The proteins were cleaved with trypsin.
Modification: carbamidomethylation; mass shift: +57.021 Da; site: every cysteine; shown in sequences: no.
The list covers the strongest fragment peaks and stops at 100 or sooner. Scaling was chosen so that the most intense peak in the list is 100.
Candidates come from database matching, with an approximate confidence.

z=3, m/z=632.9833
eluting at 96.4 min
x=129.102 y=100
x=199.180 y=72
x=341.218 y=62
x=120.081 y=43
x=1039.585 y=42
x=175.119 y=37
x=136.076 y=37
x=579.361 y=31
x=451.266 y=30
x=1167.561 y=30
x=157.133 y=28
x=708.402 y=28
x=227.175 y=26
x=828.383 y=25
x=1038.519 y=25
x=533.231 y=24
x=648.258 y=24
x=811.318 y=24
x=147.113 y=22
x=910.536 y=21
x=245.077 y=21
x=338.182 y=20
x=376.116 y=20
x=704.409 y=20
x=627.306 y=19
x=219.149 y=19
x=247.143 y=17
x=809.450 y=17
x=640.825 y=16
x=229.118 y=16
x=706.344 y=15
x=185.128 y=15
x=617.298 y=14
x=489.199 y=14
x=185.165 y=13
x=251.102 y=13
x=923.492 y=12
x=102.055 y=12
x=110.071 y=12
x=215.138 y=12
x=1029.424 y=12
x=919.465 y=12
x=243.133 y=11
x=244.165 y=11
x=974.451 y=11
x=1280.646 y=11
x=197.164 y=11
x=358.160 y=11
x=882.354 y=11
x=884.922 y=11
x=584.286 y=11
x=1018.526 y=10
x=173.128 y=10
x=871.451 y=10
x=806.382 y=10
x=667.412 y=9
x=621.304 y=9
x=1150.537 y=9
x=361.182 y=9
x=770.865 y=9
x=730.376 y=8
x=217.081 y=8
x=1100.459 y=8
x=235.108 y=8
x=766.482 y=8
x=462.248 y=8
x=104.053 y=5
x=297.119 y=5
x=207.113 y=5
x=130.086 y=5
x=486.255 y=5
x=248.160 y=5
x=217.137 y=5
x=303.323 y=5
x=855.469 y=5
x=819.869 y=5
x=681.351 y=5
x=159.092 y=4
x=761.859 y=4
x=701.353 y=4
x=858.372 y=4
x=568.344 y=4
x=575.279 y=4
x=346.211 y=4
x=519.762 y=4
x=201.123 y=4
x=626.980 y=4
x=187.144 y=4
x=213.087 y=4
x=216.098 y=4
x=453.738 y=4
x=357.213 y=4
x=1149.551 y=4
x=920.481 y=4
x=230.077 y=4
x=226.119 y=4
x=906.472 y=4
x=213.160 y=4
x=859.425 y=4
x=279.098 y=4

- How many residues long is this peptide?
  The peptide has 15 residues.

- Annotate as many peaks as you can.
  {"y1": 175.12, "Imm-Y": 136.08, "y4": 579.36, "y3": 451.27, "y9": 1167.56, "y5": 708.40, "y13++": 828.38, "y8": 1038.52, "y2": 338.18, "int DEM": 376.12, "precursor-NH3+++": 627.31, "y6": 809.45, "y10++": 640.83, "y11++": 706.34, "b5": 617.30, "int LDEM": 489.20, "y7": 923.49, "Imm-E": 102.06, "b8": 974.45, "y10": 1280.65, "int LDE": 358.16, "y14++": 884.92, "y9++": 584.29, "y9-NH3": 1150.54, "y12++": 770.87, "b6": 730.38, "y7++": 462.25, "Imm-M": 104.05, "b4": 486.26, "y13-NH3++": 819.87, "y12-H2O++": 761.86, "y9-H2O++": 575.28, "y8++": 519.76, "precursor-H2O+++": 626.98, "y7-NH3++": 453.74, "b3": 357.21, "y9-H2O": 1149.55, "y7-NH3": 906.47, "b7": 859.43}

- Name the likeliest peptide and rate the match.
  KLDEMLEDNTEKLYR
Match confidence: firm

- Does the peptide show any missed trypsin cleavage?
  The chain stayed uncut after K1 and K12, which makes 2.

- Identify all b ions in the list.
  b3, b4, b5, b6, b7 and b8.

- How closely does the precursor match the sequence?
  Error -1.0 ppm vs. calculated m/z 632.9839.